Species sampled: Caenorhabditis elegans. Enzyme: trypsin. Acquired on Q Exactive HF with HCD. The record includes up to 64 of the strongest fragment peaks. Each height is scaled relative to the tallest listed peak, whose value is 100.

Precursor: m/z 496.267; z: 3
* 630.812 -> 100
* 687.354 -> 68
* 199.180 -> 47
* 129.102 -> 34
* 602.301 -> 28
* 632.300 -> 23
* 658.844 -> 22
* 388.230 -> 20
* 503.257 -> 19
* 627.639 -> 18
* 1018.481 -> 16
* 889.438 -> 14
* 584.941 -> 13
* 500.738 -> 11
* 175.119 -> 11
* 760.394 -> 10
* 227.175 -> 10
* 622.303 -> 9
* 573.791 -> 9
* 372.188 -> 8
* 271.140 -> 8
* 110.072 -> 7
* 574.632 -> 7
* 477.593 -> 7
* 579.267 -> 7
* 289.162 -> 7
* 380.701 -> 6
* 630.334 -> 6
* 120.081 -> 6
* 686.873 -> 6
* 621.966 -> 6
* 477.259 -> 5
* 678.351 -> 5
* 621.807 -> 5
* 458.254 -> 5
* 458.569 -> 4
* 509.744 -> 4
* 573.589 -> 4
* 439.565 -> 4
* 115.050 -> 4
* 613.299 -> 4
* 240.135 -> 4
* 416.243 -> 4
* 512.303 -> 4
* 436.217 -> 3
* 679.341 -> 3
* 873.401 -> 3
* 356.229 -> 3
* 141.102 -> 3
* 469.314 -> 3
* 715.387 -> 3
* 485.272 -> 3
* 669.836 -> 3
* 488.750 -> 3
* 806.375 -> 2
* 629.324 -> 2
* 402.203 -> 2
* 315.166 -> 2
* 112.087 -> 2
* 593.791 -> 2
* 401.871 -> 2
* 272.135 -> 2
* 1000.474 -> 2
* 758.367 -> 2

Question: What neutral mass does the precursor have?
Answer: The expression (m/z − 1.00728) × 3 evaluates to 1485.779 Da.

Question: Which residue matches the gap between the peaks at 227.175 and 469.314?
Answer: The two peaks differ by 242.139; this matches lysine (K) with a diglycine remnant of ubiquitin, residue mass 242.138.

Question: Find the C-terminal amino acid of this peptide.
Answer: Arginine [R].

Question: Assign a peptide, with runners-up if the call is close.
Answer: ILK(+114.04)EEKEDVNR, confident

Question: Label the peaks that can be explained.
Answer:
112.087,imm(R-NH3)
175.119,y1
199.180,a2
227.175,b2
272.135,y2-NH3
289.162,y2
356.229,internal LK(+114.04)
372.188,y6-NH3 2+
380.701,y6 2+
388.230,y3
436.217,y7-H2O 2+
458.569,y10 3+
469.314,b3
485.272,internal LK(+114.04)E
500.738,y8-H2O 2+
503.257,y4
509.744,y8 2+
621.807,y9-H2O 2+
622.303,y9-NH3 2+
629.324,internal K(+114.04)EEK
630.812,y9 2+
632.300,y5
678.351,y10-H2O 2+
687.354,y10 2+
760.394,y6
889.438,y7
1000.474,y8-H2O
1018.481,y8